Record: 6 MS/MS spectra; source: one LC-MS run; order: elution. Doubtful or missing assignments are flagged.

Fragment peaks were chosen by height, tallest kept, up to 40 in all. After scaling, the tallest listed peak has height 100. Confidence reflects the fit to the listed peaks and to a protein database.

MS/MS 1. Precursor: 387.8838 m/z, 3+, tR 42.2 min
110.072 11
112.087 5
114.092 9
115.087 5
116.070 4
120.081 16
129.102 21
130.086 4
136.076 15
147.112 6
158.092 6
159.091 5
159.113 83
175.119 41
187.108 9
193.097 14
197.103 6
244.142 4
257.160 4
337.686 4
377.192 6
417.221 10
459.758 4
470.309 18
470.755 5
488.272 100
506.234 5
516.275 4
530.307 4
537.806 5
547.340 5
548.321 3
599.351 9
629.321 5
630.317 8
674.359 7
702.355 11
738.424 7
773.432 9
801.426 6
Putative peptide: SVGYREPVVR (confident, 98%)
Calculated mass: 1160.6302 Da
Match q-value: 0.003
Protein: Upf1 domain-containing protein (DPMN_112561, A0A9D4KFW3)
Peaks accounted for: immonium R-NH3 = 112.087, immonium Y = 136.076, y1-NH3 = 158.092, a2 = 159.113, y1 = 175.119, b2 = 187.108, y2-NH3 = 257.160, int(GYR) = 377.192, y7++ = 459.758, y4 = 470.309, y8++ = 488.272, int(GYRE) = 506.234, y9++ = 537.806, y5 = 599.351, y6-NH3 = 738.424

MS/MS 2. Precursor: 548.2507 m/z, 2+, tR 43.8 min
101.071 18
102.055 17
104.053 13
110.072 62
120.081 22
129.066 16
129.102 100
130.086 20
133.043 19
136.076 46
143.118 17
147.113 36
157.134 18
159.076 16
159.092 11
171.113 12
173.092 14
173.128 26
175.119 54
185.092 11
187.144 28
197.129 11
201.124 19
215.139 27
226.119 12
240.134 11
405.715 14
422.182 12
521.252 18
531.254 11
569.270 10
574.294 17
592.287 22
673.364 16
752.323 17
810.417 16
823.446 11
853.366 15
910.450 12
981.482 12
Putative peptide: ELTC[Carbamidomethyl]AVC[Carbamidomethyl]SR (probable, 95%)
Calculated mass: 1094.4849 Da
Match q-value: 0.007
Peaks accounted for: a1 = 102.055, immonium C(cam) = 133.043, y1 = 175.119, a2 = 215.139, y3 = 422.182, y4 = 521.252, y5 = 592.287, y6 = 752.323, y7 = 853.366

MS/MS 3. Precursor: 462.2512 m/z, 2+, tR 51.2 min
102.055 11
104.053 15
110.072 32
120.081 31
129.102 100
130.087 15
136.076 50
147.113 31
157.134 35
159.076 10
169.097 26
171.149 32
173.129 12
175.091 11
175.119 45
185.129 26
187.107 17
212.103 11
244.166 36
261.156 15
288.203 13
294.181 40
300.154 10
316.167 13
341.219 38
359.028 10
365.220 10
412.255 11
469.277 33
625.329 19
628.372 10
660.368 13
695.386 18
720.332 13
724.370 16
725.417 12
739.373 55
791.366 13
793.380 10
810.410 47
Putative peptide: LANYSSLR (probable, 90%)
Calculated mass: 922.4872 Da
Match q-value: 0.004
Protein: Uncharacterized protein (DPMN_000991, A0A9D4MK40)
Peaks accounted for: immonium Y = 136.076, a2 = 157.134, y1 = 175.119, b2 = 185.129, y2 = 288.203, y5 = 625.329, y6 = 739.373, y7-NH3 = 793.380, y7 = 810.410

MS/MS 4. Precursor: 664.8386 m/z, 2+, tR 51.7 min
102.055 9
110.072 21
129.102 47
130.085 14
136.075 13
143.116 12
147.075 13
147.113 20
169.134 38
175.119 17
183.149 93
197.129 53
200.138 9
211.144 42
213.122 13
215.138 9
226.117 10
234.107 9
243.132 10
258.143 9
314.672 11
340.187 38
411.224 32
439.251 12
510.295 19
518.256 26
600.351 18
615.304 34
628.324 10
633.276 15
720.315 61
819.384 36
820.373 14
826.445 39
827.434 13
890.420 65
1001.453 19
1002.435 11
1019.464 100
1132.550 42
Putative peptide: KEQDGPLESTPK (unlikely, 30%)
Peaks accounted for: immonium E = 102.055, y1-H2O = 129.102, y1-NH3 = 130.085, y1 = 147.113, b2 = 258.143

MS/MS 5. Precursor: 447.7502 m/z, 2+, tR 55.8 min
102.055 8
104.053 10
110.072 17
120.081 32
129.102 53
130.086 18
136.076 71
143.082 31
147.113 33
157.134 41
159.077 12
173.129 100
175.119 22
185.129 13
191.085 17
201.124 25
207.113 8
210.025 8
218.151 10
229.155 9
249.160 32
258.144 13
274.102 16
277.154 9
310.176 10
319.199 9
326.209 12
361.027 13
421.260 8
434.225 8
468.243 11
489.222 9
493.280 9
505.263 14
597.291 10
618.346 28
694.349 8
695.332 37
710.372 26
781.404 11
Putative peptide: LYLADTAK (confident, 98%)
Calculated mass: 893.4858 Da
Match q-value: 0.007
Protein: Neurobeachin (DPMN_159519, A0A9D4ELK2)
Peaks accounted for: y1-H2O = 129.102, y1-NH3 = 130.086, immonium Y = 136.076, y1 = 147.113, y2-NH3 = 201.124, y2 = 218.151, a2 = 249.160, b2 = 277.154, y3 = 319.199, y4 = 434.225, y5 = 505.263, y6 = 618.346, y7 = 781.404

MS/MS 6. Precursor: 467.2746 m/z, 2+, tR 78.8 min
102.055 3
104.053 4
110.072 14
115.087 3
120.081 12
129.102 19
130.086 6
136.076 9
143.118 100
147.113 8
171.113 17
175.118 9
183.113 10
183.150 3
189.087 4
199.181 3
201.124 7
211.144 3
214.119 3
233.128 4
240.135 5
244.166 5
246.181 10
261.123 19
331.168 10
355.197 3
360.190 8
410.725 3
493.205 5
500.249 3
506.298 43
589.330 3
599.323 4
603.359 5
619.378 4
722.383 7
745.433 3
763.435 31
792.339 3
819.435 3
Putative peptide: GIGSLPYVK (probable, 90%)
Calculated mass: 932.5331 Da
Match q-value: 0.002
Protein: sphinganine-1-phosphate aldolase (DPMN_034766, A0A9D4RK11)
Peaks accounted for: y1-H2O = 129.102, y1-NH3 = 130.086, immonium Y = 136.076, a2 = 143.118, y1 = 147.113, b2 = 171.113, int(SL-H2O) = 183.113, int(LP-CO) = 183.150, int(SL) = 201.124, int(LP) = 211.144, int(PY-CO) = 233.128, y2 = 246.181, int(PY) = 261.123, int(GSLP) = 355.197, int(PYV) = 360.190, y4 = 506.298, y5 = 619.378, y7 = 763.435

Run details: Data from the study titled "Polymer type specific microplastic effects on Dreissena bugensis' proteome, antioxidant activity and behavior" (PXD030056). The sample was sourced from Dreissena rostriformis bugensis. Sample details: material: digestive gland. Digest: trypsin. Tandem mass spectra were obtained on Q Exactive HF-X.